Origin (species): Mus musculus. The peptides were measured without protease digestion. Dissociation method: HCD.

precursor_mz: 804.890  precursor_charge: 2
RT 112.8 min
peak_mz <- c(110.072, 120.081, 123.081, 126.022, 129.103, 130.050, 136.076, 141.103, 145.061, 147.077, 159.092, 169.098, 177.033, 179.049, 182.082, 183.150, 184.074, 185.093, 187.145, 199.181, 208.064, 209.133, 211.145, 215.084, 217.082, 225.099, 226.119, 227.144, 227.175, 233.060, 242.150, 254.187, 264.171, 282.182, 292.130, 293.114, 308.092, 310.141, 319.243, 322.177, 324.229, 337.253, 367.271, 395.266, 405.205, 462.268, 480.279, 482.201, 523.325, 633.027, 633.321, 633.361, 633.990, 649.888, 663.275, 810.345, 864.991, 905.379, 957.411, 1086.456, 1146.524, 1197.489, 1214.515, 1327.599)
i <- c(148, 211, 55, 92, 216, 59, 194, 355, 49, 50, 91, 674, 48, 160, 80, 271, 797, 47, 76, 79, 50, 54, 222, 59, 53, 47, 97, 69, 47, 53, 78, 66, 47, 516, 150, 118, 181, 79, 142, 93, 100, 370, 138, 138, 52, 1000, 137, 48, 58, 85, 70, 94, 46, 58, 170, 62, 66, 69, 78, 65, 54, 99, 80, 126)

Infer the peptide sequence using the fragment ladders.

Precursor m/z = 804.890, charge = 2+, neutral mass = 1607.765 Da.

y series, C-terminal end first, starting from the mass of water plus a proton (19.018):
y1 182.082: +163.064 = Y
y2 310.141: +128.059 = Q
y ion 663.275: +353.134 = unidentified residues
y ion 810.345: +147.070 = F
y ion 957.411: +147.066 = F
y ion 1086.456: +129.045 = E
y ion 1214.515: +128.059 = Q
y ion 1327.599: +113.084 = L/I
From the last y ion up to MH+: 281.17 = unidentified residues

The b ions, taken from the N-terminus, build up from a proton (1.007):
b2 169.098: +168.091 = perhaps A + P (order unknown)
b3 282.182: +113.084 = L/I
b4 395.266: +113.084 = L/I
b5 523.325: +128.059 = Q

Sequence with mass gaps: [168.091 Da]LLQEFF[353.134 Da]QY. L stands for leucine or isoleucine, which have the same mass.

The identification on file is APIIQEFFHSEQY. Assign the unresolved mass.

168.091 Da is AP, whose residues add up to 168.090.
353.134 Da is HSE, whose residues add up to 353.134.
Peptide mass: 1607.762 Da (calculated).

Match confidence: very strong
Annotation:
Imm-H	110.072
Imm-F	120.081
Imm-Y	136.076
a2	141.103
b2	169.098
y1	182.082
a3	254.187
b3-H2O	264.171
b3	282.182
y2-H2O	292.130
y2-NH3	293.114
y2	310.141
int. PII	324.229
a4	367.271
b4	395.266
int. HSEQ	482.201
b5	523.325
y5	663.275
y6	810.345
y7	957.411
y8	1086.456
y9-NH3	1197.489
y9	1214.515
y10	1327.599